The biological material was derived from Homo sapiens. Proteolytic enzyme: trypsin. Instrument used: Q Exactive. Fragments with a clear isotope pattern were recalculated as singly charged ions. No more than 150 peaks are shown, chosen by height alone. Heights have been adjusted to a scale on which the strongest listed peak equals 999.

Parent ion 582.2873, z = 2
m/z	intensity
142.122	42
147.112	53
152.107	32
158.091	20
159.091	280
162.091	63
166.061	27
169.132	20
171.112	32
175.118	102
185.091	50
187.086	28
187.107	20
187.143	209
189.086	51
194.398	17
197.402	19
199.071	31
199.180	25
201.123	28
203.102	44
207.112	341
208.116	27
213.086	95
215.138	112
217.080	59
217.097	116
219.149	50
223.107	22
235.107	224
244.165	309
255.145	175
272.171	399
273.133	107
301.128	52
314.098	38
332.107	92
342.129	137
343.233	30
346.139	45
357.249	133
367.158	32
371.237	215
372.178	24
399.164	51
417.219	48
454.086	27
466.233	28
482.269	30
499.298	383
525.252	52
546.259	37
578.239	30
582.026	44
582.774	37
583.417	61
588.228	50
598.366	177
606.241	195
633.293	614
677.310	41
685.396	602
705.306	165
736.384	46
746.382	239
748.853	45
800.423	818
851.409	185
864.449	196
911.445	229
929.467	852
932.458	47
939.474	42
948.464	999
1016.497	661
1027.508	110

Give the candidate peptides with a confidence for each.
FSEDSVQVPR (0.99)

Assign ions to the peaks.
175.118	y_1
272.171	y_2
371.237	y_3
499.298	y_4
598.366	y_5
685.396	y_6
800.423	y_7
929.467	y_8
1016.497	y_9
235.107	b_2
158.091	y_1-NH3
255.145	y_2-NH3
482.269	y_4-NH3
217.097	b_2-H2O
346.139	b_3-H2O
207.112	a_2
187.107	int SV
189.086	int SE-CO
199.071	int SE-H2O
217.080	int SE
314.098	int SED-H2O
332.107	int SED
208.116	a_2 isotope

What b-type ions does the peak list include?
b2.